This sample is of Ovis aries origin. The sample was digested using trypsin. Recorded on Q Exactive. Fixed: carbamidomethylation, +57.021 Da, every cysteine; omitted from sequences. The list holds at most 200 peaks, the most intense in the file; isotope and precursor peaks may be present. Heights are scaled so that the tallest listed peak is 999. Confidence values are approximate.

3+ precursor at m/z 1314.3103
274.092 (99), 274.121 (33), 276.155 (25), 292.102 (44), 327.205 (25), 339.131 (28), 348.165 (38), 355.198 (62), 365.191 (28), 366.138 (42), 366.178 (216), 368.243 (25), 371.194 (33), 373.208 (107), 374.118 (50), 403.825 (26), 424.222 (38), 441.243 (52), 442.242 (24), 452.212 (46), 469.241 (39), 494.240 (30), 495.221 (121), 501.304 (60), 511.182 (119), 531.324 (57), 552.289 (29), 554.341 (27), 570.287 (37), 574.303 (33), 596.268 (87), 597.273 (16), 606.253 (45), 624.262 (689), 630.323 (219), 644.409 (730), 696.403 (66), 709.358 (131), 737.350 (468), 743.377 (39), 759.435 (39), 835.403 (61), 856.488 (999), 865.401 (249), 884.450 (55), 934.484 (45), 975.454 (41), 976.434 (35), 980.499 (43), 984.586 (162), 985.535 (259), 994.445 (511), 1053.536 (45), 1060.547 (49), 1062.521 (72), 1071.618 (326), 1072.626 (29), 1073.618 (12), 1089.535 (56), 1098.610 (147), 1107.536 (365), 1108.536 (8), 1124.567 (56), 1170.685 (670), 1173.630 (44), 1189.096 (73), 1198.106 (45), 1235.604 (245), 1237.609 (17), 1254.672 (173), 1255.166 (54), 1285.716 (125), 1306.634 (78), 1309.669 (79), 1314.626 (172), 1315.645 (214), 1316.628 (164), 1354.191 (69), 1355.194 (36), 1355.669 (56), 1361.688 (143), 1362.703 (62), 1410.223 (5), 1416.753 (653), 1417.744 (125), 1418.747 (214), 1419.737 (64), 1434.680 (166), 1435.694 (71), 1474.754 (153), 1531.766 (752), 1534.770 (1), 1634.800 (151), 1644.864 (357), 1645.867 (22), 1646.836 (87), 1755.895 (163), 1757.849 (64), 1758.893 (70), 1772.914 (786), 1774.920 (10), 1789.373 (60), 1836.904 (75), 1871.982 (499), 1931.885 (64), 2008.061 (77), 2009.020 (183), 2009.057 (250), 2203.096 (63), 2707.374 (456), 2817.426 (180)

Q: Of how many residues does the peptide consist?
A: A total of 34 residues.

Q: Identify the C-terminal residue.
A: The residue is arginine (R).

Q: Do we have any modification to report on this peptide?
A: No, none to report.

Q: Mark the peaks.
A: 531.324 = y5, 644.409 = y6 +L, 759.435 = y7 +D, 856.488 = y8 +P, 1531.766 = y14, 1772.914 = y16 +QI, 1871.982 = y17 +V, 2009.020 = y18 +H, 366.178 = b3 +LHD, 495.221 = b4 +E, 624.262 = b5 +E, 737.350 = b6 +I, 865.401 = b7 +Q, 994.445 = b8 +E, 1107.536 = b9 +L, 1235.604 = b10 +Q, 1306.634 = b11 +A, 1434.680 = b12 +Q, 1755.895 = y16-NH3, 1060.547 = y19-NH3^2, 1124.567 = y20-H2O^2, 1189.096 = y21-NH3^2, 1309.669 = y23-NH3^2, 2817.426 = y25-NH3, 1836.904 = y32-H2O^2, 348.165 = b3-H2O, 606.253 = b5-H2O, 976.434 = b8-H2O, 1089.535 = b9-H2O, 596.268 = a5, 365.191 = QHV internal, 371.194 = EIQ internal, 374.118 = DEE internal, 441.243 = LQAQ internal, 494.240 = EQHV internal, 511.182 = HDEE internal, 442.242 = LQAQ internal+i, 597.273 = a5+i, 1108.536 = b9+i, 1435.694 = b12+i

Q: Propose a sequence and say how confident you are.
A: LHDEEIQELQAQIQEQHVQIDMDVSQPDLTAALR
Chance of being right: 98%